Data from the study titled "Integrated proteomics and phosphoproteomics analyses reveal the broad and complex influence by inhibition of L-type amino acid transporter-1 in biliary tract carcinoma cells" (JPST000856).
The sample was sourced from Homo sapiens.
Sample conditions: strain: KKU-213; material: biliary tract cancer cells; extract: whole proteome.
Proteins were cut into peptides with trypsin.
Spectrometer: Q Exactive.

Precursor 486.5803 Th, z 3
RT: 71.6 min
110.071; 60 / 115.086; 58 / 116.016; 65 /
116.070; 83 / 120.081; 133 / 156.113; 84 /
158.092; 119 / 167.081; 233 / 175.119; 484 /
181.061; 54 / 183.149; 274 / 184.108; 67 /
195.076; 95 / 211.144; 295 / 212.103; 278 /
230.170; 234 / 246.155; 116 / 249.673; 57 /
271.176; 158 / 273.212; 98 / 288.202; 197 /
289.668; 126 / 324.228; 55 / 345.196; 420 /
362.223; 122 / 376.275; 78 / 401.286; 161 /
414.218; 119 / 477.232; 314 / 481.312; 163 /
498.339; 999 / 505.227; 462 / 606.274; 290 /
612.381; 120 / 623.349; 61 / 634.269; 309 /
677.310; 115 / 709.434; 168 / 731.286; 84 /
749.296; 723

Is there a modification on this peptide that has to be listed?
Yes - a TMT 6/10/11-plex tag on the N-terminus and carbamidomethylation on C2.

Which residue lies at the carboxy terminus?
Arginine (R)

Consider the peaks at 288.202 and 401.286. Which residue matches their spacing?
The step is 113.084; leucine or isoleucine (L/I) has residue mass 113.084 and matches it.

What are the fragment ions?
{"y1 +R": 175.119, "y2 +I": 288.202, "y3 +L": 401.286, "y4 +P": 498.339, "y4²⁺": 249.673, "y5 +N": 612.381, "y6 +P": 709.434, "b1 +[+229.1629]-D": 345.196, "b2 +C[+57.0215]": 505.227, "b3 +E": 634.269, "b4 +D": 749.296, "y1-NH3": 158.092, "y2-NH3": 271.176, "y4-NH3": 481.312, "b4-H2O": 731.286, "a2": 477.232, "a3": 606.274, "PL-CO internal": 183.149, "PN-CO internal": 184.108, "PL internal": 211.144, "PN internal": 212.103, "PLI internal": 324.228, "whole tag": 230.170}

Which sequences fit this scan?
[+229.1629]-DC[+57.0215]EDPNPLIR (confidence 99%)

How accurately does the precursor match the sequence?
We calculate m/z 486.5800, so the error is +0.5 ppm.

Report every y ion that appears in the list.
y1, y2, y3, y4, y5 and y6.